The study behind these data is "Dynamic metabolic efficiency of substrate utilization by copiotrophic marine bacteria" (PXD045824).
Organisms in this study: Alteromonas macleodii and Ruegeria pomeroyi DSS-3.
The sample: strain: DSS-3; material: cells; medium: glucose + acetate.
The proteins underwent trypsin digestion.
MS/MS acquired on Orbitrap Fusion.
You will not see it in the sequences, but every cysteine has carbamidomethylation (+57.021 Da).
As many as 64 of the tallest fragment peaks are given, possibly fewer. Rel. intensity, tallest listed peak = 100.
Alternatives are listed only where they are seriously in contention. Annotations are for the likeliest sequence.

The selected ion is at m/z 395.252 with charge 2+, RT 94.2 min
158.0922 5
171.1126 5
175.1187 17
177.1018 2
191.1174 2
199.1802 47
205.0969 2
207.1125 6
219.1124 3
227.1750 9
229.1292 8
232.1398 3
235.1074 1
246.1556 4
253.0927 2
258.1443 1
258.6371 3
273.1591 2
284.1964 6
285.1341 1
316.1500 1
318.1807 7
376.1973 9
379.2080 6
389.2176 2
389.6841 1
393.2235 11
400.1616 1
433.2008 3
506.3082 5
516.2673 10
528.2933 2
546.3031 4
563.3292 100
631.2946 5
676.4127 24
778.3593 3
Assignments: 158.09 y1-NH3, 171.11 int(LG), 175.12 y1, 191.12 int(FA-CO), 199.18 a2, 219.11 int(FA), 227.18 b2, 229.13 y2-NH3, 246.16 y2, 284.20 b3, 376.20 y3-NH3, 389.22 int(GLFA), 393.22 y3, 506.31 y4, 546.30 y5-NH3, 563.33 y5, 676.41 y6
Match: LLGLFAR
How sure: almost certain, 99%
Modified residues: none
Formula: C38H64N10O8
Theoretical neutral mass: 788.4909 Da
Measured neutral mass: 788.489 Da
Stretches of unproven order: none
Likely also present: FGLSFDHFGR, 3+, precursor 394.86. Ions: 205.10 b2, 232.14 y2, 318.18 b3, 379.21 y3, 516.27 y4, 631.29 y5, 778.36 y6